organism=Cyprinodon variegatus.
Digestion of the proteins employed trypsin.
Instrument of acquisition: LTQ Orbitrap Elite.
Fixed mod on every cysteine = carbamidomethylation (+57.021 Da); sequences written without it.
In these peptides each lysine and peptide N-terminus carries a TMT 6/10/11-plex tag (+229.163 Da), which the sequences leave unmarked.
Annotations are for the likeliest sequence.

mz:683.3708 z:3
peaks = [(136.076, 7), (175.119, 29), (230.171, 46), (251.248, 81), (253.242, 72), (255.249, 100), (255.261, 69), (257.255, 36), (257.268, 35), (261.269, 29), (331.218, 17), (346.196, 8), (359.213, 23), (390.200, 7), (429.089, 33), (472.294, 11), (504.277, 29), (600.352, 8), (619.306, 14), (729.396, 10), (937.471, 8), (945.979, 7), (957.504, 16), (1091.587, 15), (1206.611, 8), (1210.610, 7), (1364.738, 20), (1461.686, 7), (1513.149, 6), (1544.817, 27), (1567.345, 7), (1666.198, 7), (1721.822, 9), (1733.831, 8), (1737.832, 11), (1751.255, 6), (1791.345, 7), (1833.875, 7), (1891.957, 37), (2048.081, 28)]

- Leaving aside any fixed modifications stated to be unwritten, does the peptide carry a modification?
  No modification to report.

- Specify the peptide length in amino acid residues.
  Residues: 13.

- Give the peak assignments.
  175.119: y1
504.277: y4
619.306: y5
1091.587: y7
1206.611: y8
359.213: b1
472.294: b2
600.352: b3
729.396: b4
957.504: b6
1544.817: b9
331.218: a1
2048.081: parent
230.171: intact tag

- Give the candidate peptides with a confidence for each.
  EIQELDKDDESLR
Confidence in the match: very high, 99%

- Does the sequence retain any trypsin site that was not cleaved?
  The chain stayed uncut after K7, which makes 1.

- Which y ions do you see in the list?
  y1, y4, y5, y7 and y8.